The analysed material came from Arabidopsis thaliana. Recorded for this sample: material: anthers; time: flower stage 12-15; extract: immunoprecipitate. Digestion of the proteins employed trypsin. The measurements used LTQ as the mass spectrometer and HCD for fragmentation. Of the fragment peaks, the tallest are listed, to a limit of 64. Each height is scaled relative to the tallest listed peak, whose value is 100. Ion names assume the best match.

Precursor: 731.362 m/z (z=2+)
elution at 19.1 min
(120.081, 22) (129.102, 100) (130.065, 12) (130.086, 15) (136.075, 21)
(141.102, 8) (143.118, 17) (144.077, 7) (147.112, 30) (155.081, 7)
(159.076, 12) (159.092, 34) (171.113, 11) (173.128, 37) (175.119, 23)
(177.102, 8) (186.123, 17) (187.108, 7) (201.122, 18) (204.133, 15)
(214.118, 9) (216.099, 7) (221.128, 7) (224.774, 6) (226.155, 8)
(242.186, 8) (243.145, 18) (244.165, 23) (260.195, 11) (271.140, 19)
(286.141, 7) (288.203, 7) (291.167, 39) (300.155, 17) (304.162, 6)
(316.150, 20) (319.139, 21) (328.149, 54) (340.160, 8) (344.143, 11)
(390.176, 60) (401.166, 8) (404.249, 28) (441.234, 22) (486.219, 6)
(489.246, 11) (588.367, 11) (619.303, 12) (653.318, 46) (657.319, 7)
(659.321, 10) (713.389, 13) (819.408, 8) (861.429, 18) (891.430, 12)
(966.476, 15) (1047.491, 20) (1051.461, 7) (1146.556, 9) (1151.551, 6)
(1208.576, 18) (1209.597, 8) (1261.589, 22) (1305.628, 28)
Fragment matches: 147.112 y1 | 260.195 y2 | 819.408 y7 | 966.476 y8 | 1151.551 y10 | 1208.576 y11 | 1305.628 y12 | 653.318 y12^2 | 130.086 y1-NH3 | 242.186 y2-H2O | 129.102 a1 | 226.155 a2 | 316.150 internal SEV | 340.160 internal PGGQ | 390.176 internal GGQF | 120.081 immonium F
Call: [Carbamidomethyl]-VPGGQFEDSEVLK
Assignment confidence: strong
Modifications: carbamidomethylation on the N-terminus; Molecular formula: C64H100N16O23; Calculated mass: 1460.7147 Da; Explained intensity: 35%; Cleavages seen: 7 of 12; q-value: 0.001; Precursor neutral mass: 1460.709 Da